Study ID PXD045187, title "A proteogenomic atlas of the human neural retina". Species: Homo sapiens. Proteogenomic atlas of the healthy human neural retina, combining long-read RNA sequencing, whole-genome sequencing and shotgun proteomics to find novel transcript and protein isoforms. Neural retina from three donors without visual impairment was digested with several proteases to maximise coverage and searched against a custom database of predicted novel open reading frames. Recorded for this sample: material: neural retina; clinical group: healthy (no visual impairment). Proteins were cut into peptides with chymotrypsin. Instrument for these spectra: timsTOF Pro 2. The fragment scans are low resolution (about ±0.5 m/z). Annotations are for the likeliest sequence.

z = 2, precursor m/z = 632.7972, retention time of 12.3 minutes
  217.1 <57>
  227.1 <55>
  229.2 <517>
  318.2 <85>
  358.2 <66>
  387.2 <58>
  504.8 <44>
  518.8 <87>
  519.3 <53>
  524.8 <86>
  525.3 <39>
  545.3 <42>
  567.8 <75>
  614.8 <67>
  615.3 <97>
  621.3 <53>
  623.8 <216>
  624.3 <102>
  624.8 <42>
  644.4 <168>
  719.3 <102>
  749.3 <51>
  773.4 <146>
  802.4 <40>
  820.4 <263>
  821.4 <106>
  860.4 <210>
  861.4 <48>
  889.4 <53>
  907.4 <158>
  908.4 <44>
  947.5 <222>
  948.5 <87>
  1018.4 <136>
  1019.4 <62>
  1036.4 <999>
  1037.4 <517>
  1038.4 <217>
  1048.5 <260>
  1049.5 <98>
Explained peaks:
| m/z | ion |
|---|---|
| 229.2 | y2 +PL |
| 358.2 | y3 +E |
| 644.4 | y6 +KSA |
| 773.4 | y7 +E |
| 860.4 | y8 +S |
| 947.5 | y9 +S |
| 1048.5 | y10 +T |
| 524.8 | y10^2 |
| 217.1 | b2 +SE |
| 318.2 | b3 +T |
| 621.3 | b6 +SSE |
| 749.3 | b7 +K |
| 907.4 | b9 +SA |
| 1036.4 | b10 +E |
| 518.8 | b10^2 |
| 387.2 | b4-18 |
| 889.4 | b9-18 |
| 1018.4 | b10-18 |
| 623.8 | precursor-18^2 |
| 861.4 | y8+i |
| 908.4 | b9+i |
| 948.5 | y9+i |
| 1037.4 | b10+i |
| 1049.5 | y10+i |
Peptide: SETSSEKSAEPL (confidence 99%)
Mods: none; Error: -2.5 ppm; Backbone bonds with an ion: 8 of 11; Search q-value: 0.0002; Residues whose order the peaks leave open: S1-E2, S8-A9, P11-L12